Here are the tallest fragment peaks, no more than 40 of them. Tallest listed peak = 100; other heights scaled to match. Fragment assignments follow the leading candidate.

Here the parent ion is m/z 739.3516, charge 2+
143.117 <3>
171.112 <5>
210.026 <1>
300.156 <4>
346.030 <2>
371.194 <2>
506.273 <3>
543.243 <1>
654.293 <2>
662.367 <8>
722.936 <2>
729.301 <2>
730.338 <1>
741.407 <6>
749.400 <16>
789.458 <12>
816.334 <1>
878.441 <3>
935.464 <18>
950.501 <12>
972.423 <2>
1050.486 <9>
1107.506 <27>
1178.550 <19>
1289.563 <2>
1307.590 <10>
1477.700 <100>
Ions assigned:
506.273  y4
662.367  y6
749.400  y7
878.441  y8
935.464  y9
1050.486  y10
1107.506  y11
1178.550  y12
1307.590  y13
654.293  y13++
171.112  b2
300.156  b3
371.194  b4
543.243  b6
729.301  b8
816.334  b9
972.423  b11
1289.563  y13-H2O
143.117  a2
730.338  parent-H2O++
1477.700  parent
Peptide: AVEAGDGESGVTVMR (confidence 99%)
Modified residues: none
Chemical formula: C59H100N18O24S
Theoretical neutral mass: 1476.6879 Da
Measured neutral mass: 1476.689 Da
Residues whose order the peaks leave open: A1-V2, G10-V11, T12-R15

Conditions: The sample originates from Pseudomonas fluorescens. Sample conditions: material: cells; medium: BHI broth; time: 24 h growth; extract: whole-cell lysate, tryptic digest. The proteins were cleaved with trypsin. Acquisition instrument: TripleTOF 6600.